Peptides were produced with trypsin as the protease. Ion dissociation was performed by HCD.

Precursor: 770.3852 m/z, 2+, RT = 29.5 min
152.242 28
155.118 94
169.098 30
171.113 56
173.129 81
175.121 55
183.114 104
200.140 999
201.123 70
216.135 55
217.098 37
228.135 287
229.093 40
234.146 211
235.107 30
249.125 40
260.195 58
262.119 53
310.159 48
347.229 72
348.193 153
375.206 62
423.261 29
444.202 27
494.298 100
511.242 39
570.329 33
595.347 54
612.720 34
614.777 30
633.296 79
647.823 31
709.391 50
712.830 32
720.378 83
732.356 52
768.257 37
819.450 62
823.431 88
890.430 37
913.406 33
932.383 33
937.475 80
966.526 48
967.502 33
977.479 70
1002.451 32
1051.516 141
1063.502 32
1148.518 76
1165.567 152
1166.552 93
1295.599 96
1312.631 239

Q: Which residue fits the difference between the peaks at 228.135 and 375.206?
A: The match is phenylalanine (F): gap 147.071, residue mass 147.068.

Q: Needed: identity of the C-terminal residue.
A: K, lysine.

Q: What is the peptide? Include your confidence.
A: NIFNNNNNTFLSK, probability 99%

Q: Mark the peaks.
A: 173.13 is internal LS-28 | 183.11 is internal LS-18 | 200.14 is a2 | 201.12 is internal LS | 216.14 is y2-18 | 228.14 is b2 | 229.09 is internal NN | 234.15 is y2 | 249.13 is internal TF | 262.12 is internal FN | 347.23 is y3 | 348.19 is internal FLS | 375.21 is b3 | 494.30 is y4 | 595.35 is y5 | 709.39 is y6 | 823.43 is y7 | 937.48 is y8 | 1051.52 is y9 | 1165.57 is y10 | 1295.60 is y11-17 | 1312.63 is y11

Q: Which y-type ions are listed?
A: y2, y3, y4, y5, y6, y7, y8, y9, y10 and y11.

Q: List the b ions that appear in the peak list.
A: b2 and b3.